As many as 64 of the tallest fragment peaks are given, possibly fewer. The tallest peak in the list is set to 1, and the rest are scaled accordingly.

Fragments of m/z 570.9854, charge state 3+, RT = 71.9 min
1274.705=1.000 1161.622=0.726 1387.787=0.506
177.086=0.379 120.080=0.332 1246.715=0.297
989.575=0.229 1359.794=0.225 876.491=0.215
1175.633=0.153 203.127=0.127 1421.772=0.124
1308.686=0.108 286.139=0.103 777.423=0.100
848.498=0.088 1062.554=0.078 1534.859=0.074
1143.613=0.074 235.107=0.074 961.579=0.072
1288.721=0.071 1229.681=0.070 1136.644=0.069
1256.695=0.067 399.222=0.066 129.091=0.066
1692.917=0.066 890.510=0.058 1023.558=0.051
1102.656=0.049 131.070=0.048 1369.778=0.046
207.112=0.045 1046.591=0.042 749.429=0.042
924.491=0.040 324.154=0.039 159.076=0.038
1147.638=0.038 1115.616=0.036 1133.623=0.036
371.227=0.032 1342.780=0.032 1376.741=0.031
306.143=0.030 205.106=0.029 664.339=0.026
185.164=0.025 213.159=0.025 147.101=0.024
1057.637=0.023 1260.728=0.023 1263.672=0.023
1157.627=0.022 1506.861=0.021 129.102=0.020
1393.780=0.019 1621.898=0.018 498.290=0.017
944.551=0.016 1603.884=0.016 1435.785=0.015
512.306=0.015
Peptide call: TDRKYLVIGDLLFSA (99%)
Modified residues: none; Formula: C79H127N19O23; Calculated mass: 1709.9352 Da; Precursor mass error: -0.5 ppm; Share of listed intensity explained: 76%; Source protein: Synaptogyrin-2 (SYNGR2, A7E3W5); Location: 99-113; Taxon: Bos taurus; Neutral mass: 1709.934 Da; Order taken from the database: T1-Y5
Peak labels: imm F (120.08), y2-H2O (159.08), y2 (177.09), int LV-CO (185.16), int FS-CO (207.11), int LV (213.16), int FS (235.11), int IGD (286.14), y3-H2O (306.14), y3 (324.15), int IGDL (399.22), b5 (664.34), a6 (749.43), b6 (777.42), a7 (848.50), b7 (876.49), a8 (961.58), b8 (989.58), b9 (1046.59), a10 (1133.62), b10-H2O (1143.61), b10 (1161.62), a11 (1246.72), b11-H2O (1256.70), b11 (1274.71), a12 (1359.79), b12-H2O (1369.78), b12 (1387.79), a13 (1506.86), b13 (1534.86), b14-H2O (1603.88), b14 (1621.90)

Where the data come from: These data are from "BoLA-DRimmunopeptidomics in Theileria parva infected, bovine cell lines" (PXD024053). The sample derives from Bos taurus. Digestion: none; peptides measured without protease treatment.